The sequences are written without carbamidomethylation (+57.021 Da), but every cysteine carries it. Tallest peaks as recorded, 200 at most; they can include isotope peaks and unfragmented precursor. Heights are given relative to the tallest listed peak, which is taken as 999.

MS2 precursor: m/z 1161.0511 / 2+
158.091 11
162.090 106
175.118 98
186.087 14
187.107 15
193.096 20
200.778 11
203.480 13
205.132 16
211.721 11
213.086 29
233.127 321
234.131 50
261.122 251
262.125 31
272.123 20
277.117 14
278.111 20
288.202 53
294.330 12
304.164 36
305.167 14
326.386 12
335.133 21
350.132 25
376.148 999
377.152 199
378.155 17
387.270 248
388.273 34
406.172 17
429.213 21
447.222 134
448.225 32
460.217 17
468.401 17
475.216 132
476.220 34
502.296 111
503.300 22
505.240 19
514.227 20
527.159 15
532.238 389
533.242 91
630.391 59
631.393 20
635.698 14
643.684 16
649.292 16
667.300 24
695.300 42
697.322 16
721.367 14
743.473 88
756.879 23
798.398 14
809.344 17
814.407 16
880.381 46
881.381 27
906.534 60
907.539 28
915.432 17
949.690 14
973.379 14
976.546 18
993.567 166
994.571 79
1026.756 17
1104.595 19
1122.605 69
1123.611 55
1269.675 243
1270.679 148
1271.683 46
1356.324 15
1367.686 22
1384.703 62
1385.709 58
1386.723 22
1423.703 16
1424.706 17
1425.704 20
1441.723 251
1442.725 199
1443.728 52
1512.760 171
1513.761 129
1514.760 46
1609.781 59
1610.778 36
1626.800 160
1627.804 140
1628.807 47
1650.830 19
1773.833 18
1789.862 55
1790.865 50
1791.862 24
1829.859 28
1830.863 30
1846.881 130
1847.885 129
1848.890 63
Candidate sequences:
1) (+26)-YADVGYNAGDFESYLKDVLR (90%)
Mods: an acetaldehyde adduct on the N-terminus
Matched intensity: 93%
Bonds covered: 18 of 19
Peak annotations: y1 175.118, y2 288.202, y3 387.270, y4 502.296, y5 630.391, y6 743.473, y7 906.534, y8 993.567, y9 1122.605, y10 1269.675, y11 1384.703, y12 1441.723, y12^2+ 721.367, y13 1512.760, y13^2+ 756.879, y14 1626.800, y15 1789.862, y16 1846.881, b2 261.122, b3 376.148, b4 475.216, b5 532.238, b6 695.300, b7 809.344, b8 880.381, y1-NH3 158.091, y8-NH3 976.546, y9-H2O 1104.595, y11-NH3 1367.686, y12-H2O 1423.703, y12-NH3 1424.706, y14-NH3 1609.781, y16-NH3 1829.859, y16-NH3^2+ 915.432, b5-H2O 514.227, a1 162.090, a2 233.127, a4 447.222, a6 667.300, internal NA 186.087, internal DVG 272.123, internal FE 277.117, internal YN 278.111, internal GYN 335.133, internal GYNA 406.172, a2 isotope 234.131, b2 isotope 262.125, b3 isotope 377.152, b3 2nd isotope 378.155, y3 isotope 388.273, a4 isotope 448.225, b4 isotope 476.220, y4 isotope 503.300, b5 isotope 533.242, y5 isotope 631.393, b8 isotope 881.381, y7 isotope 907.539, y8 isotope 994.571, y9 isotope 1123.611, y10 isotope 1270.679, y10 2nd isotope 1271.683, y11 isotope 1385.709, y11 2nd isotope 1386.723, y12-NH3 isotope 1425.704, y12 isotope 1442.725, y12 2nd isotope 1443.728, y13 isotope 1513.761, y13 2nd isotope 1514.760, y14-NH3 isotope 1610.778, y14 isotope 1627.804, y14 2nd isotope 1628.807, y15 isotope 1790.865, y15 2nd isotope 1791.862, y16-NH3 isotope 1830.863, y16 isotope 1847.885, y16 2nd isotope 1848.890

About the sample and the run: Taxonomy: Flavobacterium johnsoniae UW101. Recorded for this sample: strain: UW101; material: soluble fraction; extract: SDS-PAGE gel bands, trypsin digest. Protease for the digest: trypsin. Tandem mass spectra were obtained on Orbitrap Fusion Lumos.